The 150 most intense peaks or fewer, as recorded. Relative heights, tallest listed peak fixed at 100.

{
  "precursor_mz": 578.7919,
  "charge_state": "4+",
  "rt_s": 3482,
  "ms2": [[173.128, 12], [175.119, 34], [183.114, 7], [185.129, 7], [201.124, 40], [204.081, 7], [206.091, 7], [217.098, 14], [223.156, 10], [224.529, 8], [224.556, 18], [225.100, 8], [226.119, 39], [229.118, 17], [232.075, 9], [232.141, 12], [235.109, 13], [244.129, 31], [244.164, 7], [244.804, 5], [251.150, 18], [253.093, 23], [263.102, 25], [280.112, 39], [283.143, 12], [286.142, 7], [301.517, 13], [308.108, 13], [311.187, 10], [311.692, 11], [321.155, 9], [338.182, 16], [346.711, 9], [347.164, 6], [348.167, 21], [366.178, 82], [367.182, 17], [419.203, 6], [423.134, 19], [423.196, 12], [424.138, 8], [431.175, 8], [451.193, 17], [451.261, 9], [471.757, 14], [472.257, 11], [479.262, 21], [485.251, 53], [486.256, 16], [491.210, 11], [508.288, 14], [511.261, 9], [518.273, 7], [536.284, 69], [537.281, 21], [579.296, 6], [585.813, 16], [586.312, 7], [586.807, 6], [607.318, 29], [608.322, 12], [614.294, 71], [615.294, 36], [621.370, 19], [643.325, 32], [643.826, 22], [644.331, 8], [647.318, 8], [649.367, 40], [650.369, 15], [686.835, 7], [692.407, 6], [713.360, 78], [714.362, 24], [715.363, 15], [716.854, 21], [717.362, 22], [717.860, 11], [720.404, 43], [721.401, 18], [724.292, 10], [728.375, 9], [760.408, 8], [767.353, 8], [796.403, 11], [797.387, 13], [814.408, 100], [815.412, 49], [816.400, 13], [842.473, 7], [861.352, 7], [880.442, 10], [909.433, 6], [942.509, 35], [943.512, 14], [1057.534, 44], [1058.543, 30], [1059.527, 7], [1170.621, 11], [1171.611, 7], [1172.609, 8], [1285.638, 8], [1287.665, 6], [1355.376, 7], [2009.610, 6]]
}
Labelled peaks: y1 175.119, int. IA 185.129, a2 201.124, int. AC[Carbamidomethyl]-28 204.081, int. HI-28 223.156, int. DH-28 225.100, b2 229.118, int. AC[Carbamidomethyl] 232.075, int. FD-28 235.109, int. DK 244.129, int. HI 251.150, int. DH 253.093, int. FD 263.102, int. C[Carbamidomethyl]F-28 280.112, int. C[Carbamidomethyl]F 308.108, y2-17 321.155, y2 338.182, b3-18 348.167, b3 366.178, b3 isotope 367.182, int. C[Carbamidomethyl]FD 423.134, int. DHIG 423.196, int. C[Carbamidomethyl]FD isotope 424.138, y7^2+ 471.757, y7^2+ isotope 472.257, b4 479.262, y3 485.251, y3 isotope 486.256, a5 508.288, b5-18 518.273, b5 536.284, y9^2+ 585.813, y9^2+ isotope 586.312, y4 614.294, y4 isotope 615.294, a6 621.370, y10^2+ 643.325, y10^2+ isotope 643.826, y10^2+ 2nd isotope 644.331, b6 649.367, b6 isotope 650.369, a7 692.407, y5 713.360, y5 isotope 714.362, y5 2nd isotope 715.363, y11^2+ 716.854, y11^2+ isotope 717.362, y11^2+ 2nd isotope 717.860, b7 720.404, b7 isotope 721.401, y6-18 796.403, y6-17 797.387, y6 814.408, y6 isotope 815.412, b8 880.442, y7 942.509, y7 isotope 943.512, y8 1057.534, y8 isotope 1058.543, y9 1170.621, y10 1285.638
Peptide matches: {"IDHIGIAC[Carbamidomethyl]FDLDKTVEFYR": 0.99}
Formula: C105H158N26O31S
Intensity explained: 77%
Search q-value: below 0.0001
Measured neutral mass: 2311.138 Da
Order taken from the database: I1-D2

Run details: The sample comes from Streptomyces peucetius subsp. caesius. Proteins were digested with trypsin. Fragmentation was carried out by HCD, with Q Exactive HF as the instrument.